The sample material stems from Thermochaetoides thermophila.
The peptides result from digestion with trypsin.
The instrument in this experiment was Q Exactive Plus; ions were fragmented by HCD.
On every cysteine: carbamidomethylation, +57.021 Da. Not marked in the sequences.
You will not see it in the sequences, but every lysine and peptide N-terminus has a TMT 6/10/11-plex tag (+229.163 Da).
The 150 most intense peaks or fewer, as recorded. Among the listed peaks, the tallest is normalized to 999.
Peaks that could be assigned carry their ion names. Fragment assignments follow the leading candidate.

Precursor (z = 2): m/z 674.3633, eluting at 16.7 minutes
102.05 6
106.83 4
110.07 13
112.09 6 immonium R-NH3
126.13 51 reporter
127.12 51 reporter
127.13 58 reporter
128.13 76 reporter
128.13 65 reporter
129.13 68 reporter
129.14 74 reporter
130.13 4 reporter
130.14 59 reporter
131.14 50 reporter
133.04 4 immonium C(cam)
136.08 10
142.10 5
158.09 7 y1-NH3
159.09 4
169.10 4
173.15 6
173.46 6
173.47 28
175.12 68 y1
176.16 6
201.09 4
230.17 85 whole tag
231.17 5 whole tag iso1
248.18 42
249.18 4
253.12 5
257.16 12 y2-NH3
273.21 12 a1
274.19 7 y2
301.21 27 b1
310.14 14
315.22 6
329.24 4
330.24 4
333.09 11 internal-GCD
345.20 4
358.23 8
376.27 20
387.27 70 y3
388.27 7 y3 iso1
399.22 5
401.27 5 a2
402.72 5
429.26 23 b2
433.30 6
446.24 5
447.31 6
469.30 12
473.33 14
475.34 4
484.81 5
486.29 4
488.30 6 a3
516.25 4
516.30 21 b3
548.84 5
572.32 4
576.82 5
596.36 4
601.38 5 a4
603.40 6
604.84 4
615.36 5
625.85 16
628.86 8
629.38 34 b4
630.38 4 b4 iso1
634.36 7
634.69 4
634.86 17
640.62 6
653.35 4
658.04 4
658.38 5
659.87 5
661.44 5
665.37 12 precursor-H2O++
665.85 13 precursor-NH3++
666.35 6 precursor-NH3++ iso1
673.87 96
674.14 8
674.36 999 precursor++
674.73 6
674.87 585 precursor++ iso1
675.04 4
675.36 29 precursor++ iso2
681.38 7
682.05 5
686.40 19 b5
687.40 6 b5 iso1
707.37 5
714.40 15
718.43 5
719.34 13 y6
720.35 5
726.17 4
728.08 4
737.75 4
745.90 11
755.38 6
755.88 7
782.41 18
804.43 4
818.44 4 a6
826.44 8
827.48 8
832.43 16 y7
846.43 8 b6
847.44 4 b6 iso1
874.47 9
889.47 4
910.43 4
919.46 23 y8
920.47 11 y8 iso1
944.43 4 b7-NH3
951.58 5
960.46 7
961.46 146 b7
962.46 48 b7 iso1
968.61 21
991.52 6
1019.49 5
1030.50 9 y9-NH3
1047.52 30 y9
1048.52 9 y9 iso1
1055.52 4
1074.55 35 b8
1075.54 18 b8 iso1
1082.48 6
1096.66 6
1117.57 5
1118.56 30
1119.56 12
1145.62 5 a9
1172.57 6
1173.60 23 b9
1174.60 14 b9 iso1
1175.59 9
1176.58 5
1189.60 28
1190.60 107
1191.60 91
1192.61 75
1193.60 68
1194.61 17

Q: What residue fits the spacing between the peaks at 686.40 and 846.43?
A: The two peaks differ by 160.03; this matches cysteine (C) with carbamidomethylation, residue mass 160.03.

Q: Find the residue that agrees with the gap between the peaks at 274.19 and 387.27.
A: A gap of 113.08 fits leucine or isoleucine (L/I), residue mass 113.08.

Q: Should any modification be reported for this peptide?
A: No modifications to list.

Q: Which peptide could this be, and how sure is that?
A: AQSLGCDIVR (prob. 99%)

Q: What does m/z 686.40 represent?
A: m/z 686.40 represents b5, namely the first 5 residues (AQSLG), charge 1+.

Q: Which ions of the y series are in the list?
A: y1, y2, y3, y6, y7, y8 and y9.

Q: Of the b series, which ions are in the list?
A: b1, b2, b3, b4, b5, b6, b7, b8 and b9.